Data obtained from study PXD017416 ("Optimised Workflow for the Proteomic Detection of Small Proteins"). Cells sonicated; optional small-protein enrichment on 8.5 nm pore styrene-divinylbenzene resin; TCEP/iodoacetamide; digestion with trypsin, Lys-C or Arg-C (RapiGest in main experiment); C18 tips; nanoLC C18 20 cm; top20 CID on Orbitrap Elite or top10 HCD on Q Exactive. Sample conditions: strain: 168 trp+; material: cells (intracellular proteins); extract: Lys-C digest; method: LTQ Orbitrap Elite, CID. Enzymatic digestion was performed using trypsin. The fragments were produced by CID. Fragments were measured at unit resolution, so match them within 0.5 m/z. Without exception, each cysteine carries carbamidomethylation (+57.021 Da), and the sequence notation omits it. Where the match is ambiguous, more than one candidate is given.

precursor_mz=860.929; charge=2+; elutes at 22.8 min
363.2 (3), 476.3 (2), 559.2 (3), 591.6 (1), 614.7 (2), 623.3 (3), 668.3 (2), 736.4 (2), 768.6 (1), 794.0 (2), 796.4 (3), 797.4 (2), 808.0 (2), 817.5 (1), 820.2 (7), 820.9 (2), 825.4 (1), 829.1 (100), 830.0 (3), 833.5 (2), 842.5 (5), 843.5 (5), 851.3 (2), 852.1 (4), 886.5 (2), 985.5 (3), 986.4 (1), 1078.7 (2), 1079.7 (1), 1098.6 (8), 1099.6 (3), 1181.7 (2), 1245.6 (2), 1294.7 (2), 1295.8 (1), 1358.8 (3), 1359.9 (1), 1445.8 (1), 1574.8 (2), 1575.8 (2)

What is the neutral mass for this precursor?
The neutral mass is 1719.843 Da, from (m/z − 1.00728) × 2.

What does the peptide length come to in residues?
15 residues long.

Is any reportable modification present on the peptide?
Yes. To be listed: oxidation on M11.

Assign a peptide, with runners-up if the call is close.
  ANAEQESRVLM(ox)LSEK (prob. 99%)

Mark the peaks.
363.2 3 y3+
476.3 2 y4+
559.2 3 ?
591.6 1 ?
614.7 2 ?
623.3 3 y5+
668.3 2 ?
736.4 2 y6+
768.6 1 ?
794.0 2 ?
796.4 3 ?
797.4 2 ?
808.0 2 ?
817.5 1 y7-H2O+
820.2 7 ?
820.9 2 ?
825.4 1 ?
829.1 100 ?
830.0 3 ?
833.5 2 ?
842.5 5 ?
843.5 5 ?
851.3 2 ?
852.1 4 precursor-H2O++
886.5 2 b8+
985.5 3 b9+
986.4 1 b9+ isotope
1078.7 2 y9+
1079.7 1 y9+ isotope
1098.6 8 b10+
1099.6 3 b10+ isotope
1181.7 2 ?
1245.6 2 b11+
1294.7 2 ?
1295.8 1 ?
1358.8 3 b12+
1359.9 1 b12+ isotope
1445.8 1 ?
1574.8 2 b14+
1575.8 2 b14+ isotope

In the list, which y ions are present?
y3, y4, y5, y6 and y9.

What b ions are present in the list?
b8, b9, b10, b11, b12 and b14.

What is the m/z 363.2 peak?
The ion observed at m/z 363.2 is y3+. It represents the last 3 residues (SEK), charge 1+.

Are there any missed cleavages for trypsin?
The sequence shows 1: after R8.